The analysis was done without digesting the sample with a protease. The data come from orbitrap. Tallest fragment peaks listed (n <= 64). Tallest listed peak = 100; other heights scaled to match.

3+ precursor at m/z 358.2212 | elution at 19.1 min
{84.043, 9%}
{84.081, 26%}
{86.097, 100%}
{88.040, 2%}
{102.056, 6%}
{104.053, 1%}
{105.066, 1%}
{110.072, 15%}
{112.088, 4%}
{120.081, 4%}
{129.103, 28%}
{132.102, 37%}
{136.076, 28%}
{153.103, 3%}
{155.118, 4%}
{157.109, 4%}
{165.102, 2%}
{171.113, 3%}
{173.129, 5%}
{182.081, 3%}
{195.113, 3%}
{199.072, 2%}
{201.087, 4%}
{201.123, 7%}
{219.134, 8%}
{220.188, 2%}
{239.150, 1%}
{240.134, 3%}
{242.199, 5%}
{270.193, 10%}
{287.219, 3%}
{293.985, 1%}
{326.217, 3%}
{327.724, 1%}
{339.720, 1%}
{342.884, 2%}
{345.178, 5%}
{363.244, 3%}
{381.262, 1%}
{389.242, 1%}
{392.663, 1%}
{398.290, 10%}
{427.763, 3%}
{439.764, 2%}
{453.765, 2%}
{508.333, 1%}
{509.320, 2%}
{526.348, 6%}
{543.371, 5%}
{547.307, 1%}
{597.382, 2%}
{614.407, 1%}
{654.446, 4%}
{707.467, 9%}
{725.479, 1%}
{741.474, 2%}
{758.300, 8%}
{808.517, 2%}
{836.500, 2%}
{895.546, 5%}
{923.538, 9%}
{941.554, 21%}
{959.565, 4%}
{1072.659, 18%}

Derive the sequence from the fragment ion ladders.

Neutral mass 1071.642 Da (precursor m/z 358.2212, 3+).

Here is the y series, read from the C-terminus and starting from water plus a proton (19.018):
y1 132.102: +113.084 = L/I
y2 219.134: +87.032 = S
y? 547.307: +328.173 = a gap of unknown composition
Interval from the last y ion to the full peptide (MH+): 525.34 = a gap of unknown composition

b series, N-terminal end first, starting from the mass of a proton (1.007):
b2 270.193: +269.186 = a gap that could be L/I + R
b3 398.290: +128.097 = K
b4 526.348: +128.058 = Q
b5 654.446: +128.098 = K
b6 725.479: +71.033 = A
b8 941.554: +216.075 = a gap that could be C + L/I, or D + T, or E + S
Beyond the last b ion, up to the whole peptide (MH+, less water): 113.08 = L/I

Across the two ladders, b 725.479 to the complement of y 219.134: 129.04 = E

So far the sequence reads (269.186 Da)KQKAESL, with masses in place of the unread parts. L is written for L/I.

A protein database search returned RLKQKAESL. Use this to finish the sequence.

- RL: calculated 269.185, observed 269.186
Peptide mass: 1071.640 Da (calculated).

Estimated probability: 0.99
Peak assignments: 86.097 is immonium L/I, 132.102 is y1+, 84.081 is immonium K-NH3, 941.554 is b8+, 270.193 is b2+, 398.290 is b3+, 707.467 is b6-H2O+, 923.538 is b8-H2O+, 84.043 is immonium E-H2O, 219.134 is y2+, 201.123 is y2-H2O+, 526.348 is b4+, 102.056 is immonium E, 242.199 is a2+, 654.446 is b5+, 201.087 is int. AE, 112.088 is immonium R-NH3, 363.244 is b6++, 427.763 is b7++, 509.320 is b4-NH3+, 508.333 is b4-H2O+, 547.307 is y5+, 327.724 is b5++, 725.479 is b6+, 381.262 is b3-NH3+